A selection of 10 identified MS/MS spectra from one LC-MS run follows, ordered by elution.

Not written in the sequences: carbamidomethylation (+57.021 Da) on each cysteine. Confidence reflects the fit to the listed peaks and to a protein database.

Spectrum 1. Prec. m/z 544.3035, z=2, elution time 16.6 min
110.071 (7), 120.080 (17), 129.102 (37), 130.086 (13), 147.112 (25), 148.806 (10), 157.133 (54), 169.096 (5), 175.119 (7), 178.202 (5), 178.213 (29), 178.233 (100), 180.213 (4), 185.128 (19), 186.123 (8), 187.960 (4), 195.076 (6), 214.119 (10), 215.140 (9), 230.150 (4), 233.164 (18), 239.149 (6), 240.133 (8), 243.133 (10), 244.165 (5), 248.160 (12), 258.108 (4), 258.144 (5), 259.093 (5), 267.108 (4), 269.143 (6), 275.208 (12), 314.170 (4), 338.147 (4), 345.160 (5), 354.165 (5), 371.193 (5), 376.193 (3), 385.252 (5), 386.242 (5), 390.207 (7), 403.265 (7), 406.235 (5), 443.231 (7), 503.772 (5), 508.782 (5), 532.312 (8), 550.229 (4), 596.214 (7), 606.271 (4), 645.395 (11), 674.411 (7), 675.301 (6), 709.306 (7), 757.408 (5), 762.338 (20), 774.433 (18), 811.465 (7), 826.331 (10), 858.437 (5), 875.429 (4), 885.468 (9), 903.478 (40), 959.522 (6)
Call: ALEEIEQKK
Reliability: almost certain, 99%
Peak assignments: 129.102 y1-H2O | 130.086 y1-NH3 | 147.112 y1 | 157.133 a2 | 185.128 b2 | 258.144 y4-NH3^2+ | 275.208 y2 | 314.170 b3 | 371.193 internal IEQ | 385.252 y3-H2O | 386.242 y3-NH3 | 403.265 y3 | 443.231 y7-H2O^2+ | 508.782 y8^2+ | 532.312 y4 | 645.395 y5 | 757.408 y6-NH3 | 774.433 y6 | 885.468 y7-H2O | 903.478 y7

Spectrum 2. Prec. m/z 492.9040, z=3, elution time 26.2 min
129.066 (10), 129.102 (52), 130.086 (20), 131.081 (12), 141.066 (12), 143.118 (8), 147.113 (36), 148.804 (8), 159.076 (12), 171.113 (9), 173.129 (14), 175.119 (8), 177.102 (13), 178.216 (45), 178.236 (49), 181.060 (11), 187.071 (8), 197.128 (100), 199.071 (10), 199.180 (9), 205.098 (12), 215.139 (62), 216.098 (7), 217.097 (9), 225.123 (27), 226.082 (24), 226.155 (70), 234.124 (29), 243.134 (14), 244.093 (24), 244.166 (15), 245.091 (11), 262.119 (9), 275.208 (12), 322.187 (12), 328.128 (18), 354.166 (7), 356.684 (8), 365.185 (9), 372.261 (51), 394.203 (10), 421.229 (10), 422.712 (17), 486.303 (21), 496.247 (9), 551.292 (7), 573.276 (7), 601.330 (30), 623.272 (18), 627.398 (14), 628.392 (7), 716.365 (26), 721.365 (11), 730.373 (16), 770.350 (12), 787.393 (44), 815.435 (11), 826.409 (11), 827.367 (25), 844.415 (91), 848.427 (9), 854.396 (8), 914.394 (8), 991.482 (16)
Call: ELENFGGEDNPKK
Reliability: almost certain, 99%
Peak assignments: 129.102 y1-H2O | 130.086 y1-NH3 | 147.113 y1 | 215.139 a2 | 225.123 b2-H2O | 226.082 internal GGE-H2O | 243.134 b2 | 244.093 internal GGE | 262.119 internal FGG | 275.208 y2 | 354.166 b3-H2O | 356.684 y6-H2O^2+ | 372.261 y3 | 394.203 y7^2+ | 422.712 y8^2+ | 486.303 y4 | 496.247 y9^2+ | 601.330 y5 | 730.373 y6 | 787.393 y7 | 826.409 y8-H2O | 844.415 y8 | 991.482 y9

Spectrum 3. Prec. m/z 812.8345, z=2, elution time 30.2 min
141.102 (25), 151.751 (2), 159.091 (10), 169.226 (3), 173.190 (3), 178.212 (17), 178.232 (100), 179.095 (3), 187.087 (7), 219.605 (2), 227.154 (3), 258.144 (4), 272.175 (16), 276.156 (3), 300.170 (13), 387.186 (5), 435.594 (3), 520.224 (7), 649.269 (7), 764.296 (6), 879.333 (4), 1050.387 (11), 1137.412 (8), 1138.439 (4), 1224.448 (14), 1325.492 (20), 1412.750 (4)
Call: LWTSSGNDDEDEEK
Reliability: almost certain, 99%
Peak assignments: 159.091 W immonium | 258.144 y2-H2O | 272.175 a2 | 276.156 y2 | 300.170 b2 | 387.186 y3-H2O | 520.224 y4 | 649.269 y5 | 764.296 y6 | 1050.387 y9 | 1137.412 y10 | 1224.448 y11 | 1325.492 y12

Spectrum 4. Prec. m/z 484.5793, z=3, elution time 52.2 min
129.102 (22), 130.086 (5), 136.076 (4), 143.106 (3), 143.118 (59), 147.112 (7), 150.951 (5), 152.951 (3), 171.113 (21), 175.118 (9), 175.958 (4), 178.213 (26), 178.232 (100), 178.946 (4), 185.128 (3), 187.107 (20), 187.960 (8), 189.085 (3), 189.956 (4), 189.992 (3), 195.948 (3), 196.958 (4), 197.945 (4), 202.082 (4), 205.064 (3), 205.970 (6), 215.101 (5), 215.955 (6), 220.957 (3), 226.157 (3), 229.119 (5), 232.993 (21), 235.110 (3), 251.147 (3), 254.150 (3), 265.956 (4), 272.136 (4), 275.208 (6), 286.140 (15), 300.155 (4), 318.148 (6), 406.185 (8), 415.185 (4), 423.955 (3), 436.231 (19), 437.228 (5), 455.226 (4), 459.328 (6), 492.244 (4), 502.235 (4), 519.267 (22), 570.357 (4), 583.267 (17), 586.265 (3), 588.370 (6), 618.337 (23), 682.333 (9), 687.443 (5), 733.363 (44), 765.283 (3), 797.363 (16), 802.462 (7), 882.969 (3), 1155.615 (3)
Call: M[+15.9949]GLSNMDVEALKK
Reliability: highly likely, 90%
Peak assignments: 129.102 y1-H2O | 130.086 y1-NH3 | 147.112 y1 | 205.064 b2 | 254.150 b3-CH4SO | 275.208 y2 | 318.148 b3 | 455.226 b5-CH4SO | 459.328 y4 | 570.357 y5-H2O | 586.265 b6-CH4SO | 588.370 y5 | 687.443 y6 | 765.283 b7 | 802.462 y7
Another precursor seems to contribute: GLDVM[+15.9949]FNR, charge 2, m/z 484.24; its peaks: 171.113 b2 | 175.118 y1 | 286.140 b3 | 436.231 y3 | 583.267 y4 | 682.333 y5 | 797.363 y6

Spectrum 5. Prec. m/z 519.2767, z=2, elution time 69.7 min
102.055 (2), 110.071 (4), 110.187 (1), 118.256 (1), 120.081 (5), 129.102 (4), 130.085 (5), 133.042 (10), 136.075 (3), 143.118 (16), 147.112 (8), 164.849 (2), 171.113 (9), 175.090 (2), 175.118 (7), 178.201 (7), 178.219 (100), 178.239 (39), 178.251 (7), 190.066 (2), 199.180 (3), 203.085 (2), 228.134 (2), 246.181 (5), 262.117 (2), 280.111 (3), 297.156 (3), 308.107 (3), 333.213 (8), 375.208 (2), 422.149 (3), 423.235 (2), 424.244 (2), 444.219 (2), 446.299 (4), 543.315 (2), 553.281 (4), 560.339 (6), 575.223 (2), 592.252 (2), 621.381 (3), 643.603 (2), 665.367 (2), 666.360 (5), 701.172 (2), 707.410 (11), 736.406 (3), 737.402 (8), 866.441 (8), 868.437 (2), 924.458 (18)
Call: LGCFNLSVK
Reliability: almost certain, 99%
Peak assignments: 120.081 F immonium | 129.102 y1-H2O | 130.085 y1-NH3 | 133.042 C(cam) immonium | 143.118 a2 | 147.112 y1 | 171.113 b2 | 246.181 y2 | 333.213 y3 | 422.149 internal CFN | 446.299 y4 | 543.315 y5-NH3 | 560.339 y5 | 575.223 b5-NH3 | 592.252 b5 | 707.410 y6 | 924.458 y8

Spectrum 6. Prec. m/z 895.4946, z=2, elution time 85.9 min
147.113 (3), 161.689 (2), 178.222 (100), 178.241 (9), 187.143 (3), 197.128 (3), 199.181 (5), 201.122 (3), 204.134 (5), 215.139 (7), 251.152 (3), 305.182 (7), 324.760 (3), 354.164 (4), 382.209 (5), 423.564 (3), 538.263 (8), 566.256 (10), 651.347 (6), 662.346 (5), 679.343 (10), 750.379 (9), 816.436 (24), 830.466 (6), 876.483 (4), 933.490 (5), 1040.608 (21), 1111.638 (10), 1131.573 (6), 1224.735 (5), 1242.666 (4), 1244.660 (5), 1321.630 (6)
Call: GIEEHLAPIGNLQLTGK
Reliability: almost certain, 99%
Peak assignments: 147.113 y1 | 204.134 y2 | 305.182 y3 | 382.209 internal PIGN | 538.263 a5 | 566.256 b5 | 651.347 a6 | 679.343 b6 | 750.379 b7 | 830.466 y8 | 1040.608 y10 | 1111.638 y11 | 1131.573 b11 | 1224.735 y12 | 1244.660 b12

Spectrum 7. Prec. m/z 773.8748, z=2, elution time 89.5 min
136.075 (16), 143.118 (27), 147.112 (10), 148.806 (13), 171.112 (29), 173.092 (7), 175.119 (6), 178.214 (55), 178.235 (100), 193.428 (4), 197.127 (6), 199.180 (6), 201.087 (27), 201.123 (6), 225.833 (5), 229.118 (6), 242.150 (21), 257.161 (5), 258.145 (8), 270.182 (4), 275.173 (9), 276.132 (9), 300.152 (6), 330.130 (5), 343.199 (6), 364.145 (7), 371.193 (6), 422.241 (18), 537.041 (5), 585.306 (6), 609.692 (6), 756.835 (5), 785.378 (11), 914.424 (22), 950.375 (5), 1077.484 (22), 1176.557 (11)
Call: GLAEVYEAEYFQK
Reliability: almost certain, 99%
Peak assignments: 136.075 Y immonium | 143.118 a2 | 147.112 y1 | 171.112 b2 | 173.092 internal AE-CO | 201.087 internal AE | 201.123 internal EV-CO | 229.118 internal EV | 242.150 b3 | 257.161 y2-H2O | 258.145 y2-NH3 | 275.173 y2 | 276.132 internal FQ | 330.130 internal EAE | 343.199 a4 | 371.193 b4 | 422.241 y3 | 585.306 y4 | 785.378 y6 | 914.424 y7 | 1077.484 y8 | 1176.557 y9

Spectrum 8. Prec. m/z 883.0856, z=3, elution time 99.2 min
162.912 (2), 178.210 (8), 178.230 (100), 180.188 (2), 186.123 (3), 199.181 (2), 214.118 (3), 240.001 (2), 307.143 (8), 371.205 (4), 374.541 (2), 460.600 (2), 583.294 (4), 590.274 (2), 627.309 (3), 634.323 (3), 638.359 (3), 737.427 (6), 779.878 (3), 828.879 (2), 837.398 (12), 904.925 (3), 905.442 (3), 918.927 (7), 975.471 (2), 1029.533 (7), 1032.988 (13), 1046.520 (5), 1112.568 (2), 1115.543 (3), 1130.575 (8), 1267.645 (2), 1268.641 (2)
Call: VRDPGLVYETHYQDYIDYLCK
Reliability: almost certain, 99%
Peak assignments: 307.143 y2 | 371.205 b3 | 583.294 y4 | 634.323 b11^2+ | 638.359 b6 | 737.427 b7 | 779.878 b13^2+ | 828.879 b14-NH3^2+ | 837.398 b14^2+ | 918.927 b15^2+ | 975.471 b16^2+ | 1029.533 b9 | 1032.988 b17^2+ | 1112.568 b10-H2O | 1130.575 b10 | 1267.645 b11 | 1268.641 b11 M+1

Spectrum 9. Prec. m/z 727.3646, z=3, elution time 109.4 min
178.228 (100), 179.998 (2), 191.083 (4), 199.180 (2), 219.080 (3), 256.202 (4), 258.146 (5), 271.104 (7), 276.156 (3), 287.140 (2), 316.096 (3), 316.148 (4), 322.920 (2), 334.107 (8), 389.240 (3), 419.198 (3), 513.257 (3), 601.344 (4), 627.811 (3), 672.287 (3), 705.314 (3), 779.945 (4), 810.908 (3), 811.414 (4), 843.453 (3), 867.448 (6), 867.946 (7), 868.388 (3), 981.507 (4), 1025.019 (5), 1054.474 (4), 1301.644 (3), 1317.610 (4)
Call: MSDLIYRPEDEVLTELEK
Reliability: highly likely, 90%
Peak assignments: 191.083 a2 | 219.080 b2 | 258.146 y2-H2O | 276.156 y2 | 316.096 b3-H2O | 316.148 internal SDL | 334.107 b3 | 389.240 y3 | 810.908 y13^2+ | 811.414 y13^2+ M+1 | 867.448 y14^2+ | 867.946 y14^2+ M+1 | 981.507 y16^2+ | 1025.019 y17^2+ | 1301.644 y11

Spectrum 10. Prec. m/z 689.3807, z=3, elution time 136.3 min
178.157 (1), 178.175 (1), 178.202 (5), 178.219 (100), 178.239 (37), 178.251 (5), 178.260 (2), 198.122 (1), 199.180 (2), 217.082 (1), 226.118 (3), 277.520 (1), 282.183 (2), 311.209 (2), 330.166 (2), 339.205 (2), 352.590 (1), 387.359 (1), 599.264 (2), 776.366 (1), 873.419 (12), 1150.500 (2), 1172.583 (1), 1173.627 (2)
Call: GPALISELLSVIPNSHYQK
Reliability: highly likely, 90%
Peak assignments: 198.122 a3 | 226.118 b3 | 311.209 a4 | 339.205 b4 | 776.366 y6 | 873.419 y7

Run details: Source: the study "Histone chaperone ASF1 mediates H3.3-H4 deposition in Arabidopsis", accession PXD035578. Taxon: Arabidopsis thaliana. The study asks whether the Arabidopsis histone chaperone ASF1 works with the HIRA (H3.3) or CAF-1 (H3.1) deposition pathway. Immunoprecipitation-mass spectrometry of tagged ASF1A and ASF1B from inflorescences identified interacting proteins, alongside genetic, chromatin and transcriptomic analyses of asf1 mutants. Sample conditions: strain: Col-0; method: IP-MS, 140 min gradient, Orbitrap. Digest: trypsin. Fragmentation mode: HCD.